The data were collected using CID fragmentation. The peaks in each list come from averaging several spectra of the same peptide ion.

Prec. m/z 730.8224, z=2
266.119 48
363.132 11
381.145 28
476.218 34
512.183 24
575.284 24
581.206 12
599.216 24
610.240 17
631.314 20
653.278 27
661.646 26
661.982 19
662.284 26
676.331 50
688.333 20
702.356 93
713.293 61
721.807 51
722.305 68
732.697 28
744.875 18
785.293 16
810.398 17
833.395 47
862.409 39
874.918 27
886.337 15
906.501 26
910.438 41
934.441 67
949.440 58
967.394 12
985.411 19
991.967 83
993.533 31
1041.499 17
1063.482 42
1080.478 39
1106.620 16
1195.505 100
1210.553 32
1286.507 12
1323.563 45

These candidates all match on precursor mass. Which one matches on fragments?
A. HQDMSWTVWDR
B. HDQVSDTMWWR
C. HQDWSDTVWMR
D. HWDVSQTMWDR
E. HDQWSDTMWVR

Best fit: A

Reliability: 99%
Ion assignments: b2 at 266.12 | b3-H2O at 363.13 | b3 at 381.15 | y3 at 476.22 | b4 at 512.18 | y4 at 575.28 | b5-H2O at 581.21 | b5 at 599.22 | y10-H2O^2 at 653.28 | y10^2 at 662.28 | y5 at 676.33 | prec-H2O^2 at 721.81 | prec-NH3^2 at 722.31 | b6 at 785.29 | y6 at 862.41 | b7 at 886.34 | y7 at 949.44 | b8-H2O at 967.39 | b8 at 985.41 | y8 at 1080.48 | y9 at 1195.51 | b10 at 1286.51 | y10 at 1323.56